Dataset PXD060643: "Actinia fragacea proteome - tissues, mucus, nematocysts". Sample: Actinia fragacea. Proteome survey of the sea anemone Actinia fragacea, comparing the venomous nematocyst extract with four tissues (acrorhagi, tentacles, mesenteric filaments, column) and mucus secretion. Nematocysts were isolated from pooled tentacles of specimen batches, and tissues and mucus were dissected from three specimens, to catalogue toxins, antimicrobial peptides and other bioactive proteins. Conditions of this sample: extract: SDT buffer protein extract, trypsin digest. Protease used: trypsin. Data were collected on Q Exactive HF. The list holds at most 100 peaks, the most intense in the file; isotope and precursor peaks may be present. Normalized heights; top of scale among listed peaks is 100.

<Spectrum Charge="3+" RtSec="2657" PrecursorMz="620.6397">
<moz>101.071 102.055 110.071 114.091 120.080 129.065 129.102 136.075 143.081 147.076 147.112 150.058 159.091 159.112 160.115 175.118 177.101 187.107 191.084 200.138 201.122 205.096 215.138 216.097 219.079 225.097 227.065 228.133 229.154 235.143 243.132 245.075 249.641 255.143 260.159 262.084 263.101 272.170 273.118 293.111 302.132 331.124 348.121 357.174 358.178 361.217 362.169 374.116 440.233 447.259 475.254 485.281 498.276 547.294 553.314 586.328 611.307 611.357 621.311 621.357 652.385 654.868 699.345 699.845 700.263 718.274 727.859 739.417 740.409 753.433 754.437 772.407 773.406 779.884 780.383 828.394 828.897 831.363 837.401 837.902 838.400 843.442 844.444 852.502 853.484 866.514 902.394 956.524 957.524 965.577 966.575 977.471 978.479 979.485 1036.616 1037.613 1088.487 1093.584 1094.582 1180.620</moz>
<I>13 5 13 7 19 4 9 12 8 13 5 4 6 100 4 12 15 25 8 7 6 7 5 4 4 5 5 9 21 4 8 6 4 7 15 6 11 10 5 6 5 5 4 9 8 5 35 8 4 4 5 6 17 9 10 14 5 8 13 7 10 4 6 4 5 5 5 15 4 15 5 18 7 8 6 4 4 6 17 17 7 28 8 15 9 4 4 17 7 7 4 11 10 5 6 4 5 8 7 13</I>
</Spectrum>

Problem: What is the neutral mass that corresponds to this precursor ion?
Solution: The value is 1858.897 Da, the product of (m/z − 1.00728) and 3.

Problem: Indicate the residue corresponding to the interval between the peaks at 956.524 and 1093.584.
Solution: They sit 137.060 apart, and that matches histidine (H) (residue mass 137.059).

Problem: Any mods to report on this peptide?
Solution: No reportable modification.

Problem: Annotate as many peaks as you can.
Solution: immonium Q = 101.071, immonium H = 110.071, immonium Y = 136.075, immonium W = 159.091, a2 = 159.112, a2 13C = 160.115, y1 = 175.118, b2 = 187.107, y2-17 = 255.143, y2 = 272.170, b3 = 302.132, internal DSQ = 331.124, y4 = 485.281, y9^2 = 547.294, y5 = 586.328, y12-17^2 = 727.859, y6 = 772.407, y6 13C = 773.406, y13^2 = 779.884, y13^2 13C = 780.383, y14-18^2 = 828.394, y14-18^2 13C = 828.897, y14^2 = 837.401, y14^2 13C = 837.902, y14^2 13C2 = 838.400, y7 = 843.442, y7 13C = 844.444, y8 = 956.524, y8 13C = 957.524, b10 = 1088.487, y9 = 1093.584, y9 13C = 1094.582, y10 = 1180.620

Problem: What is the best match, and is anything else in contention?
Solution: SVDSQYSHLAWTNVPR
Match confidence: confident

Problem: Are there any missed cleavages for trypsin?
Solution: It has none.

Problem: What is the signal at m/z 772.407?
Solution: That's y6 at m/z 772.407, in other words the last 6 residues (WTNVPR), charge 1+.

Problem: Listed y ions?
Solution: y1, y2, y4, y5, y6, y7, y8, y9, y10, y13 and y14.